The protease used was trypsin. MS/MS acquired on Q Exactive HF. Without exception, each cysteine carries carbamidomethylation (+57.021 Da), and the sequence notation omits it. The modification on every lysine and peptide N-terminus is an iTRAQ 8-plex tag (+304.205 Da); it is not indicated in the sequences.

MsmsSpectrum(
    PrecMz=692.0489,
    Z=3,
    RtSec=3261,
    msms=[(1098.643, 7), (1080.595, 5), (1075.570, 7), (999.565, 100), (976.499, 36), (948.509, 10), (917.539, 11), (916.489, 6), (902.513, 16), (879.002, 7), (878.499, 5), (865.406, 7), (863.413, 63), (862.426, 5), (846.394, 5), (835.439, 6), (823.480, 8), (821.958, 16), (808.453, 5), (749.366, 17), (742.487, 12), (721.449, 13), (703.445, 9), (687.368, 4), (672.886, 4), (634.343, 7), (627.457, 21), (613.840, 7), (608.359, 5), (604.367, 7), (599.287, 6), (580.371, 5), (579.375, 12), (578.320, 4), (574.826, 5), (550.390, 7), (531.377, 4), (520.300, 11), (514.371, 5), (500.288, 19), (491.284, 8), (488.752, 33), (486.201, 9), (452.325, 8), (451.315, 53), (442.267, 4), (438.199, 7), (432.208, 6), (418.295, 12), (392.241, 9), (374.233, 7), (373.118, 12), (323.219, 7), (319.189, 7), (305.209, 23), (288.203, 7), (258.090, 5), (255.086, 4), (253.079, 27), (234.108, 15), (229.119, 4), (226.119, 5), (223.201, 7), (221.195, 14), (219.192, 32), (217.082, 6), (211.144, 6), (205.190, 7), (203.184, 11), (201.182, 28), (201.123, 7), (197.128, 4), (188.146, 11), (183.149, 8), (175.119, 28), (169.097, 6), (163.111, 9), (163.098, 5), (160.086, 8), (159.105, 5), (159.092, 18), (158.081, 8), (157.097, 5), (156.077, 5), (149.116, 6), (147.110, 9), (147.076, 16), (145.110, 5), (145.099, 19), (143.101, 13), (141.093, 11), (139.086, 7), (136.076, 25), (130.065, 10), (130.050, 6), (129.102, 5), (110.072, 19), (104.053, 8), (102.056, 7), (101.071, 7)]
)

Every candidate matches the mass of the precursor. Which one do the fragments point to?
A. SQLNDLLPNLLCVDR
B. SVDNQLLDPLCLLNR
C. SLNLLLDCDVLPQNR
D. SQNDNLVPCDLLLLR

Best fit: D
The matched b and y ions number 3 for A, 3 for B, 2 for C and 16 for D.

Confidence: 99%
Fragment matches: 101.071 [imm(Q)], 175.119 [y1], 288.203 [y2], 373.118 [internal PCD], 392.241 [b1], 486.201 [internal PCDL], 491.284 [y8-H2O^2], 500.288 [y8^2], 514.371 [y4], 520.300 [b2], 599.287 [internal PCDLL], 627.457 [y5], 634.343 [b3], 742.487 [y6], 749.366 [b4], 846.394 [b5-NH3], 863.413 [b5], 902.513 [y7], 948.509 [a6], 976.499 [b6], 999.565 [y8], 1075.570 [b7], 1098.643 [y9]